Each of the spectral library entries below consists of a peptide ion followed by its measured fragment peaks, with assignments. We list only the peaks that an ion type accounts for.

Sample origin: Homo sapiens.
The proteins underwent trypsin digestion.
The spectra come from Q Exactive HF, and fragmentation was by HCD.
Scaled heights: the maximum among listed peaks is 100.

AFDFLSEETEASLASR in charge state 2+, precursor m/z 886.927
- 120.081[32%] (imm F)
- 173.128[5%] (internal LS-CO)
- 175.119[19%] (y1)
- 183.112[5%] (internal LS-H2O)
- 191.118[23%] (a2)
- 201.123[10%] (internal LS)
- 219.113[22%] (b2)
- 233.165[9%] (internal FL-CO)
- 235.108[12%] (internal FD-CO)
- 261.159[10%] (internal FL)
- 262.152[13%] (y2)
- 263.102[23%] (internal FD)
- 333.188[14%] (y3)
- 334.139[81%] (b3)
- 376.188[13%] (internal DFL)
- 410.169[9%] (internal FDF)
- 446.271[10%] (y4)
- 453.212[22%] (a4)
- 481.207[13%] (b4)
- 533.303[16%] (y5)
- 566.297[9%] (a5)
- 594.292[6%] (b5)
- 604.341[26%] (y6)
- 733.382[14%] (y7)
- 834.429[32%] (y8)
- 945.460[7%] (y9-H2O)
- 963.473[32%] (y9)
- 1074.496[6%] (y10-H2O)
- 1092.516[32%] (y10)
- 1161.545[9%] (y11-H2O)
- 1179.549[100%] (y11)
- 1292.634[26%] (y12)
- 1439.694[6%] (y13)
- 1554.719[7%] (y14)
ID confidence: confident, 99%